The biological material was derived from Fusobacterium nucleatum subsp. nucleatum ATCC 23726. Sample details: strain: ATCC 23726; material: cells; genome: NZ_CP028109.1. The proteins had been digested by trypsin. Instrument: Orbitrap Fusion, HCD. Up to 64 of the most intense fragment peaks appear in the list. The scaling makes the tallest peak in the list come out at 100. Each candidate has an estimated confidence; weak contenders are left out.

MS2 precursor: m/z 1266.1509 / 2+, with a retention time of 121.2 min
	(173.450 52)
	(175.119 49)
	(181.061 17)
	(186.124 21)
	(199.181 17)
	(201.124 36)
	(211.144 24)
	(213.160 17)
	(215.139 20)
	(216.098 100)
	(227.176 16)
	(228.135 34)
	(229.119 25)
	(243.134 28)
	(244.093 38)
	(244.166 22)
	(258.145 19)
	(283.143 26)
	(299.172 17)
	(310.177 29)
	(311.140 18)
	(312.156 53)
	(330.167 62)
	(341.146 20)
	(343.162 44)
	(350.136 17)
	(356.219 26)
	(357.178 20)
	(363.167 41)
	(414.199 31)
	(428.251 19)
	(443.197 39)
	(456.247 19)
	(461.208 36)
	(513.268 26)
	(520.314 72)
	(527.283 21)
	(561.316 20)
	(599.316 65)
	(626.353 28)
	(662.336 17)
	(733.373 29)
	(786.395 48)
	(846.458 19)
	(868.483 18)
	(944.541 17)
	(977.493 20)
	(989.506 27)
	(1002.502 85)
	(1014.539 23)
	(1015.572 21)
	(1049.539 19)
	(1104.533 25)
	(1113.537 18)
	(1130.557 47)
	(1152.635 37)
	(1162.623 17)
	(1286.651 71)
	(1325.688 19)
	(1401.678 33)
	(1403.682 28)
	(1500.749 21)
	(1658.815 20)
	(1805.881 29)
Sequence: DITMIVGNGYTVDHAAITLEELR [0.90]
PTMs: none; Formula: C110H179N29O37S; Calculated monoisotopic mass: 2530.2737 Da; Precursor error: +5.3 ppm; Explained intensity: 20%; Protein: L-erythro-3,5-diaminohexanoate dehydrogenase (kdd, Q8RHX3); Measured neutral mass: 2530.287 Da
Assignments:
175.12,y1
944.54,y8
1015.57,y9
1152.64,y10
229.12,b2
330.17,b3
461.21,b4
312.16,b3-H2O
443.20,b4-H2O
1113.54,b21-H2O++
201.12,a2